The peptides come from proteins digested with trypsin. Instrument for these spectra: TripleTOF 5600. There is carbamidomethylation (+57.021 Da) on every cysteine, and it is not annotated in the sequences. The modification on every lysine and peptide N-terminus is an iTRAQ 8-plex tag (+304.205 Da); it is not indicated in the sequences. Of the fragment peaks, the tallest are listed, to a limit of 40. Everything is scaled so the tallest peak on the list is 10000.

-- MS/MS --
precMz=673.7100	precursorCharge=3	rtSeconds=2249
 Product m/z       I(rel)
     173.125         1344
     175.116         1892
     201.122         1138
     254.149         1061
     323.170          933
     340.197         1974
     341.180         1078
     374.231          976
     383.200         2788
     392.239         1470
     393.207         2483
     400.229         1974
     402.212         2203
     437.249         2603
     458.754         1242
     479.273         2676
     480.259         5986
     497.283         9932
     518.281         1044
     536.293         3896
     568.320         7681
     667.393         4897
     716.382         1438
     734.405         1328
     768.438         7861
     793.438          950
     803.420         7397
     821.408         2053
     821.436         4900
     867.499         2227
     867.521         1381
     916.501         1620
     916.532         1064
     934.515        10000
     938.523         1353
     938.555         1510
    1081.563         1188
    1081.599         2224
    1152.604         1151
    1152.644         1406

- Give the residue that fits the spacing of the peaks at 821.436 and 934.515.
  The residue mass of leucine or isoleucine (L/I) is 113.084, which matches the gap of 113.079.

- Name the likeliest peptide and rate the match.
  1. SSGPTSLFAVTVAPPGAR [99%]

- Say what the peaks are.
  175.116,y1+
201.122,internal-SL
323.170,internal-APPG
383.200,y4-NH3+
392.239,b1+
400.229,y4+
479.273,b2+
480.259,y5-NH3+
497.283,y5+
518.281,b3-H2O+
536.293,b3+
568.320,y6+
667.393,y7+
716.382,b5-H2O+
734.405,b5+
768.438,y8+
793.438,a6+
803.420,b6-H2O+
821.436,b6+
867.499,y9+
916.501,b7-H2O+
934.515,b7+
938.555,y10+
1081.599,b8+
1152.604,b9+

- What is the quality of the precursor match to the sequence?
  Theory gives m/z 673.7107; the error is then -1.1 ppm.

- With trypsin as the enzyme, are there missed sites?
  Zero.

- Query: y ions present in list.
  y1, y4, y5, y6, y7, y8, y9 and y10.

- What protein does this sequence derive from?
  Uncharacterized protein (HNRNPU, A0ABI7WM29), residues 187 to 204.